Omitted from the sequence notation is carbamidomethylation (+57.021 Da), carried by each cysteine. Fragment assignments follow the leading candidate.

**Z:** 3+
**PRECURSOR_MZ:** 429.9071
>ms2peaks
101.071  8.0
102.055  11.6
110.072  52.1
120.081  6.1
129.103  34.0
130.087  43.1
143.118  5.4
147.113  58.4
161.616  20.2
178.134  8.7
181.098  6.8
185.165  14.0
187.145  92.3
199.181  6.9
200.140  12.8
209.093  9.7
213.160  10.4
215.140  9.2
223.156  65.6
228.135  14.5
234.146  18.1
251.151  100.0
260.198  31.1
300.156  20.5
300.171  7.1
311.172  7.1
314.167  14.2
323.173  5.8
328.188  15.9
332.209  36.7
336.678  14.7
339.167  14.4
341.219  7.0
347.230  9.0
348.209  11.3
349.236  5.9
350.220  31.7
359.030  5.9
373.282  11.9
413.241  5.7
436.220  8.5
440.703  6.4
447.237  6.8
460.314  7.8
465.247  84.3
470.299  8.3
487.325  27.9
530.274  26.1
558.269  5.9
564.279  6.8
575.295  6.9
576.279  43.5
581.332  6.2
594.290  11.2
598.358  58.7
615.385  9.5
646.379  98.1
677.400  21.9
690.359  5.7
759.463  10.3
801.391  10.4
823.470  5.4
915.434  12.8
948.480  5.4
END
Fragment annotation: 147.113 = y1+ +K, 260.198 = y2+ +L, 373.282 = y3+ +I, 187.145 = y3++, 759.463 = y7+, 228.135 = b2+ +NI, 129.103 = y1-H2O+, 130.087 = y1-NH3+, 200.140 = a2+, 102.055 = imm(E)
Rank 1: NINWEGSLILK selected as M+1 (confidence 75%); NIN(+0.98)WEGSLILK (confidence 15%)

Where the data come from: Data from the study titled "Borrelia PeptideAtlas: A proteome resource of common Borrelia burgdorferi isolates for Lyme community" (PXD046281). In terms of species, the sample is from Borreliella burgdorferi.